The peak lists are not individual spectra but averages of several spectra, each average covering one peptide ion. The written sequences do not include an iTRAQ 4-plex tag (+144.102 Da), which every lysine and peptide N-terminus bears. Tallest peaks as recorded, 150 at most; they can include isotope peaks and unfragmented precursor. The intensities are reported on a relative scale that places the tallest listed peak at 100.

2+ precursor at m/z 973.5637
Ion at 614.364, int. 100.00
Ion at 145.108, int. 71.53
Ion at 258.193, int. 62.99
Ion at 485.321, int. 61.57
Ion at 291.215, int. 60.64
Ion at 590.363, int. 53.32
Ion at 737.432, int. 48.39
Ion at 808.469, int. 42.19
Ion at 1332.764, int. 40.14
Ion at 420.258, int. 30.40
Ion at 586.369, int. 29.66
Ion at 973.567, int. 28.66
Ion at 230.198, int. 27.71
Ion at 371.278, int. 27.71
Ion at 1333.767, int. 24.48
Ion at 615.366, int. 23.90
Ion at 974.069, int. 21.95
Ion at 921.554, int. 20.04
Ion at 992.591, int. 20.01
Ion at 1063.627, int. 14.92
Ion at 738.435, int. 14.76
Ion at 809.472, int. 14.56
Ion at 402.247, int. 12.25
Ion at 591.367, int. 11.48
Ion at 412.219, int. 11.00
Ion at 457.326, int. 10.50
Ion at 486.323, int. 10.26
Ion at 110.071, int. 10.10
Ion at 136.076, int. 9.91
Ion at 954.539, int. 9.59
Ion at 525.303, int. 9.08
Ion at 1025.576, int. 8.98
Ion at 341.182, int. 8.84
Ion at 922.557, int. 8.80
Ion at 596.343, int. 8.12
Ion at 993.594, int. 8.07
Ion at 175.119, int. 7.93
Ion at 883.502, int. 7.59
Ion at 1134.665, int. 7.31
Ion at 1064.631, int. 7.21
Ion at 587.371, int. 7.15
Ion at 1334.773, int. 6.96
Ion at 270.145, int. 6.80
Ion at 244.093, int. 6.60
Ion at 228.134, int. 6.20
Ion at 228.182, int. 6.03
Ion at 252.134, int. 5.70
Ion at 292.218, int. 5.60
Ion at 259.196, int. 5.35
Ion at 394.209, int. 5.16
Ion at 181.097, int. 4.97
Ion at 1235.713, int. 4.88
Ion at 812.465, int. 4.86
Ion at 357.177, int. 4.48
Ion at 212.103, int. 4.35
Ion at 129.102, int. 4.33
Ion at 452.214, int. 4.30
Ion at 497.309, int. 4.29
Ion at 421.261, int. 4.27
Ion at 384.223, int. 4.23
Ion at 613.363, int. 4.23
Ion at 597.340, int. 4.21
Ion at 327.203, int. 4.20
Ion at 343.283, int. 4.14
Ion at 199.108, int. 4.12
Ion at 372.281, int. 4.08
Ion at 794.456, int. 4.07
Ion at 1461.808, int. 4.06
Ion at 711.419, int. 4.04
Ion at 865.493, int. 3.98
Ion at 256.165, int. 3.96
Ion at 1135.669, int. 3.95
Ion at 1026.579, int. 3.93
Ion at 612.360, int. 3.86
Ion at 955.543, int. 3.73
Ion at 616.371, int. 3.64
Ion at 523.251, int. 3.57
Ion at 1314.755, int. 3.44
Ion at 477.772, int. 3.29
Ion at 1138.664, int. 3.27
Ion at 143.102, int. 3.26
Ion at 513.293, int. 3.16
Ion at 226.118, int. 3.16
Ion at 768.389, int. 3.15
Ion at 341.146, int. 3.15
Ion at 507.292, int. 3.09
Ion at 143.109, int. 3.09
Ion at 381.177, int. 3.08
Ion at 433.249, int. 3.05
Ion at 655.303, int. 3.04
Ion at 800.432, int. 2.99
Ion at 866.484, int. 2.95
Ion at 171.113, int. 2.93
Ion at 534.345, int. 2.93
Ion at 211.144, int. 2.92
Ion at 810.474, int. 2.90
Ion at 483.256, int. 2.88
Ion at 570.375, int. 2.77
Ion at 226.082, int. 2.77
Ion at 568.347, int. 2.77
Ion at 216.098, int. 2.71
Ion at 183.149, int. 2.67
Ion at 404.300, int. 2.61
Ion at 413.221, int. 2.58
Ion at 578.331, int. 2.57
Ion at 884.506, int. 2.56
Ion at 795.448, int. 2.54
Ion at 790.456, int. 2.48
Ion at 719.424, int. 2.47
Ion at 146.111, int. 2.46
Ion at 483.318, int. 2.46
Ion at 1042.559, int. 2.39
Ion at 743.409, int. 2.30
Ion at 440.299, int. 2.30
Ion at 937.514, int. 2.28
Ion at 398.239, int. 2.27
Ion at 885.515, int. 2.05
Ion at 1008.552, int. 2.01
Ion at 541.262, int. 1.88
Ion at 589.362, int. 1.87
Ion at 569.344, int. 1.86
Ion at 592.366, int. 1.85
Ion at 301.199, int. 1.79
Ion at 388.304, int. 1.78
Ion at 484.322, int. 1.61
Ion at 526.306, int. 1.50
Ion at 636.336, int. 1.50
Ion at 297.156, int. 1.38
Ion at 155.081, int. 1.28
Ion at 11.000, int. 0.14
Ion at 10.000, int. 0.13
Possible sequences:
1. IINEPTAAALAFGLEK (confidence 99%)
Modifications: only the fixed ones
Theoretical neutral mass: 1945.1128 Da
Explained intensity: 87%
Order not fixed by the main ion series: G13-L14
Matched peaks: 145.108 is whole tag, 146.111 is whole tag+i, 171.113 is internal GL, 181.097 is internal PT-H2O, 199.108 is internal PT, 216.098 is internal NE-CO, 226.082 is internal NE-H2O, 228.134 is internal IN, 230.198 is a(1), 244.093 is internal NE, 252.134 is internal PTA-H2O, 256.165 is internal AAL, 258.193 is b(1), 259.196 is b(1)+i, 270.145 is internal PTA, 291.215 is y(1), 292.218 is y(1)+i, 327.203 is internal AAAL, 341.146 is internal NEP, 341.182 is internal PTAA, 343.283 is a(2), 357.177 is internal INE, 371.278 is b(2), 372.281 is b(2)+i, 402.247 is y(2)-H2O, 412.219 is internal PTAAA, 413.221 is internal PTAAA+i, 420.258 is y(2), 421.261 is y(2)+i, 457.326 is a(3), 485.321 is b(3), 486.323 is b(3)+i, 525.303 is internal PTAAAL, 526.306 is internal PTAAAL+i, 586.369 is a(4), 587.371 is a(4)+i, 590.363 is y(4), 591.367 is y(4)+i, 592.366 is y(4)+2i, 614.364 is b(4), 615.366 is b(4)+i, 616.371 is b(4)+2i, 711.419 is b(5), 719.424 is y(5)-H2O, 737.432 is y(5), 738.435 is y(5)+i, 790.456 is y(6)-H2O, 794.456 is b(6)-H2O, 795.448 is b(6)-H2O+i, 808.469 is y(6), 809.472 is y(6)+i, 810.474 is y(6)+2i, 812.465 is b(6), 865.493 is b(7)-H2O, 866.484 is b(7)-H2O+i, 883.502 is b(7), 884.506 is b(7)+i, 885.515 is b(7)+2i, 921.554 is y(7), 922.557 is y(7)+i, 937.514 is b(8)-NH3, 954.539 is b(8), 955.543 is b(8)+i, 973.567 is prec^2, 974.069 is prec^2+i, 992.591 is y(8), 993.594 is y(8)+i, 1008.552 is b(9)-NH3, 1025.576 is b(9), 1026.579 is b(9)+i, 1063.627 is y(9), 1064.631 is y(9)+i, 1134.665 is y(10), 1135.669 is y(10)+i, 1138.664 is b(10), 1235.713 is y(11), 1314.755 is y(12)-H2O, 1332.764 is y(12), 1333.767 is y(12)+i, 1334.773 is y(12)+2i, 1461.808 is y(13)

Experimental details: In terms of species, the sample is from Plasmodium falciparum. Tandem mass spectra were obtained by HCD.